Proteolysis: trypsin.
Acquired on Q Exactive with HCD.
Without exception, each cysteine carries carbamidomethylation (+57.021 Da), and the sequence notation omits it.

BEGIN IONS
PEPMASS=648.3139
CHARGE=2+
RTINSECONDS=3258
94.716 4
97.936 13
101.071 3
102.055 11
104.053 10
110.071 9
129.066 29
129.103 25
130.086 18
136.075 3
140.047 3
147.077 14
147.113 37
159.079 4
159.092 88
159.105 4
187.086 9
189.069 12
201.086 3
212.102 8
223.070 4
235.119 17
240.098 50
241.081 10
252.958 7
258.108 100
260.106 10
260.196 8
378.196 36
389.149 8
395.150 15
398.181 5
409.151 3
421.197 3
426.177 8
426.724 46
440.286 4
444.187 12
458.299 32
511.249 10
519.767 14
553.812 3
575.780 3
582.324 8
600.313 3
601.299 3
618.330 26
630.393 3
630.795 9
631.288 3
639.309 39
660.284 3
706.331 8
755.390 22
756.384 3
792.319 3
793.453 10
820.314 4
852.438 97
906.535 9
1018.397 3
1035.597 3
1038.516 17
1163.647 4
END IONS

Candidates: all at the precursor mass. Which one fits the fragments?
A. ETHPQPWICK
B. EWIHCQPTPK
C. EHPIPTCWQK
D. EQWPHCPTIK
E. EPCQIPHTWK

It is D, EQWPHCPTIK.

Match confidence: 0.99
Fragment ions: 147.113 is y1; 260.196 is y2; 458.299 is y4; 618.330 is y5; 755.390 is y6; 378.196 is y6^2+; 852.438 is y7; 426.724 is y7^2+; 1038.516 is y8; 519.767 is y8^2+; 258.108 is b2; 444.187 is b3; 129.103 is y1-18; 130.086 is y1-17; 440.286 is y4-18; 600.313 is y5-18; 601.299 is y5-17; 511.249 is y8-17^2+; 240.098 is b2-18; 241.081 is b2-17; 426.177 is b3-18; 660.284 is b5-18; 820.314 is b6-18; 102.055 is a1; 639.309 is p-18^2+; 235.119 is internal PH; 395.150 is internal PHC; 421.197 is internal WPH; 706.331 is internal PHCPTI; 101.071 is imm(Q); 110.071 is imm(H); 159.092 is imm(W)